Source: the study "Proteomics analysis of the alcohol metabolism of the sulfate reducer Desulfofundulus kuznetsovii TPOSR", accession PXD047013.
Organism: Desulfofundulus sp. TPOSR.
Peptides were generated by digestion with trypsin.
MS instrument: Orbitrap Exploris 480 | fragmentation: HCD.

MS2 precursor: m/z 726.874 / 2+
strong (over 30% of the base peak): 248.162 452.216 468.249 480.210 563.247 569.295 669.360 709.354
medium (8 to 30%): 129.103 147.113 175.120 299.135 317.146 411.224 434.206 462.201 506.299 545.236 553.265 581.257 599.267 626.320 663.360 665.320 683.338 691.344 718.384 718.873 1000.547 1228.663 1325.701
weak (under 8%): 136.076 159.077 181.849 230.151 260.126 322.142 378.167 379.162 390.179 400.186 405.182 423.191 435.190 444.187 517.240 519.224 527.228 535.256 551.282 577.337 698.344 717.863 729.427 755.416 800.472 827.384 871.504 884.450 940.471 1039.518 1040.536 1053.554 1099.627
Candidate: DRQILEEHWAR
ID confidence: confident
Competing matches: none in contention
Mods: none; Molecular formula: C63H97N21O19; Calculated monoisotopic mass: 1451.7270 Da; Explained intensity: 12%; Cleavages seen: 7 of 10; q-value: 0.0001; From protein: Precorrin-2 C20-methyltransferase (SAMN02745219_00953, A0A1M6DKB7); Protein positions: 69-79
What each peak is: y1 175.120, y4 569.295, y5 698.344, y6 827.384, y7 940.471, y8 1053.554, y10++ 669.360, b6 755.416, b7 884.450, precursor-H2O++ 717.863